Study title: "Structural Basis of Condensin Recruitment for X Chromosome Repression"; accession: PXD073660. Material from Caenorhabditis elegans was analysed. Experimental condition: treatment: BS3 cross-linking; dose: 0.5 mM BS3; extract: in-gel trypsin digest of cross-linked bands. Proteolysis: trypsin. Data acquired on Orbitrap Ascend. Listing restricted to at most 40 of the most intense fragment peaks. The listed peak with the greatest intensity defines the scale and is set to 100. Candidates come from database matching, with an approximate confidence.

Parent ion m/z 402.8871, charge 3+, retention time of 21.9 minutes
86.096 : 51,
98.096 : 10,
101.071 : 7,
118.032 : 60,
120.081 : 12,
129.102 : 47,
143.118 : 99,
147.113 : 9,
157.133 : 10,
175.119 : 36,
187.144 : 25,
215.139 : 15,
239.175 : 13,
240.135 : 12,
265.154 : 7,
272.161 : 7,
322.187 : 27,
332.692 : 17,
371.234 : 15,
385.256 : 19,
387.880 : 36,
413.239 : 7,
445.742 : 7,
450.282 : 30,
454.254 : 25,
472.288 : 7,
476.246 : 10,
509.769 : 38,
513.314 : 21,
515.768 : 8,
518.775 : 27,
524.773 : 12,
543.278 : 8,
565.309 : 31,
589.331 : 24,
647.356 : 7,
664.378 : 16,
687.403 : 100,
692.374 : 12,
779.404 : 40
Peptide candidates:
1) [Carbamidomethyl]-LEKDVDKFR: 90%
Mods: carbamidomethylation on the N-terminus; Bond coverage: 8 of 8; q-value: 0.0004; Measured neutral mass: 1205.639 Da
Fragment ions: 175.119 is y1, 322.187 is y2, 450.282 is y3, 565.309 is y4, 664.378 is y5, 332.692 is y5²⁺, 779.404 is y6, 454.254 is y7²⁺, 518.775 is y8²⁺, 543.278 is b4, 647.356 is y5-NH3, 445.742 is y7-NH3²⁺, 509.769 is y8-H2O²⁺, 143.118 is a1, 272.161 is a2, 86.096 is L/I immonium, 120.081 is F immonium